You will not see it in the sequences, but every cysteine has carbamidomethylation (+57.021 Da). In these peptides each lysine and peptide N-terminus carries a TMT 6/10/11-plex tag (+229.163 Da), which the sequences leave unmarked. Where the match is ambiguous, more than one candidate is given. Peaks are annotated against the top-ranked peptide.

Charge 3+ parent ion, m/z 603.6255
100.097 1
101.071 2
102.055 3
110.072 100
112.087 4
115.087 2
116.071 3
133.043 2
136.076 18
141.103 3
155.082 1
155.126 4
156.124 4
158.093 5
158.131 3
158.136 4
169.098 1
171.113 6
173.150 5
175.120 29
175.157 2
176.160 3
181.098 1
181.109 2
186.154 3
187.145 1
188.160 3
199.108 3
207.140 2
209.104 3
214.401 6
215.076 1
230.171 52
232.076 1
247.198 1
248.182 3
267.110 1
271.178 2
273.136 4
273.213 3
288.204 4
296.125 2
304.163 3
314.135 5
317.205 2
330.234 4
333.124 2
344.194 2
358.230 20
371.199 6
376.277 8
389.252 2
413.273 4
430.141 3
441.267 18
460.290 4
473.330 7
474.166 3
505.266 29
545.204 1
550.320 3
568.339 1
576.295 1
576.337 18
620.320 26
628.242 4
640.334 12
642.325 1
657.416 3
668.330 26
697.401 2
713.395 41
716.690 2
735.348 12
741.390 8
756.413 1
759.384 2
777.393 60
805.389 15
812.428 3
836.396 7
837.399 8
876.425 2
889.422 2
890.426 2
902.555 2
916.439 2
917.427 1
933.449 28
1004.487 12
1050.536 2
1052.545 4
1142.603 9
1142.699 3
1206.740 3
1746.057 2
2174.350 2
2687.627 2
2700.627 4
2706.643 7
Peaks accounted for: 101.071 [imm Q]; 110.072 [imm H]; 112.087 [imm R-NH3]; 133.043 [imm C(cam)]; 136.076 [imm Y]; 141.103 [int AP-CO]; 158.093 [y1-NH3]; 169.098 [int AP]; 171.113 [int PT-CO]; 175.120 [y1]; 181.098 [int PT-H2O]; 181.109 [int HA-CO]; 199.108 [int PT]; 209.104 [int HA]; 230.171 [tag ion]; 232.076 [int CA]; 271.178 [y2-NH3]; 288.204 [y2]; 296.125 [int PTD-H2O]; 314.135 [int PTD]; 330.234 [a1]; 333.124 [int CAT]; 358.230 [b1]; 389.252 [y3]; 441.267 [b2-CH4SO]; 460.290 [y4]; 474.166 [int PTDC]; 505.266 [b2]; 545.204 [int PTDCA]; 620.320 [y5]; 640.334 [a3]; 668.330 [b3]; 735.348 [y6]; 741.390 [b4-CH4SO]; 777.393 [a4]; 805.389 [b4]; 812.428 [b5-CH4SO]; 836.396 [y7]; 876.425 [b5]; 933.449 [y8]; 1004.487 [y9]
Leading candidate: QM[Oxidation]YHAPTDCATIR, 99%
Modifications: oxidation on M2; Molecular formula: C73[13C]4H122N21[15N]O24S2; Explained intensity: 70%; Bonds covered: 12 of 12; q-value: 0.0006; Protein's organism: Homo sapiens; Neutral mass: 1807.855 Da

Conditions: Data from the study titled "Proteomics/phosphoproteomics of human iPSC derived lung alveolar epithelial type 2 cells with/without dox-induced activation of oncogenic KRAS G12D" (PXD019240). Organism of origin: Homo sapiens. Conditions of this sample: strain: iPSC line with NKX2-1 GFP and SFTPC tdTomato reporters; material: iPSC-derived alveolar epithelial type 2 cells; genotype: doxycycline-inducible KRAS G12D in AAVS1; extract: whole proteome; tmt mix: doxycycline vs vehicle. Proteins were subjected to digestion with trypsin. Spectra were acquired on Q Exactive HF-X. The peak lists were processed by MaxQuant, which moves fragments of known charge to their 1+ m/z.